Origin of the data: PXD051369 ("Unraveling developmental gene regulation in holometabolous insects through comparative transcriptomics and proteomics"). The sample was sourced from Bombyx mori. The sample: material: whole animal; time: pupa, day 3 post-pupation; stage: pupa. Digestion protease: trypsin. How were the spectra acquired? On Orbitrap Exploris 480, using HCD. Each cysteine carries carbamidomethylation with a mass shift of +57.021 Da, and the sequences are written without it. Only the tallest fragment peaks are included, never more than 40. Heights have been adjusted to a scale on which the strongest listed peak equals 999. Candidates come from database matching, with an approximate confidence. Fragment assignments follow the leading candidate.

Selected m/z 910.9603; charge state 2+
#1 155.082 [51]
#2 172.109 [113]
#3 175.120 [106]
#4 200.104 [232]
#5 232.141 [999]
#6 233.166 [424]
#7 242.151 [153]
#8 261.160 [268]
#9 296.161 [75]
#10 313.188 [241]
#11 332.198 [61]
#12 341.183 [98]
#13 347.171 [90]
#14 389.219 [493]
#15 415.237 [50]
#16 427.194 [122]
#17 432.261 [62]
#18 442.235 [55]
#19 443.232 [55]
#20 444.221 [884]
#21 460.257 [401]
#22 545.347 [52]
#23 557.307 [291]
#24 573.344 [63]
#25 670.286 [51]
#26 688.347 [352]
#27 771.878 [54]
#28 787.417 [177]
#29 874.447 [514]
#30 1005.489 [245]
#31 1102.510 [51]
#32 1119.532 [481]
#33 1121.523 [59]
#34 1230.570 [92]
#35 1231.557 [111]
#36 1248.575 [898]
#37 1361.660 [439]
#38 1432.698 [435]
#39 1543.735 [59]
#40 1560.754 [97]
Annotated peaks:
175.120,y1 +R
232.141,y2 +G
347.171,y3 +N[Deamidated]
444.221,y4 +P
557.307,y5 +L
688.347,y6 +M
787.417,y7 +V
874.447,y8 +S
1005.489,y9 +M
1119.532,y10 +N
1248.575,y11 +E
1361.660,y12 +I
1432.698,y13 +A
1560.754,y14 +Q
261.160,b2 +FL
389.219,b3 +Q
460.257,b4 +A
573.344,b5 +I
427.194,y4-NH3
1102.510,y10-NH3
1230.570,y11-H2O
1231.557,y11-NH3
1543.735,y14-NH3
771.878,y14-H2O++
443.232,b4-NH3
233.166,a2
432.261,a4
545.347,a5
172.109,internal-QA-CO
200.104,internal-QA
242.151,internal-LQ
313.188,internal-LQA
Possible identities:
1) FLQAIENMSVMLPN[Deamidated]GR	99%
Modifications: deamidation on N14 | Elemental formula: C79H129N21O24S2 | Error: +5.5 ppm | Bonds covered: 14 of 15 | Stretches of unproven order: F1-L2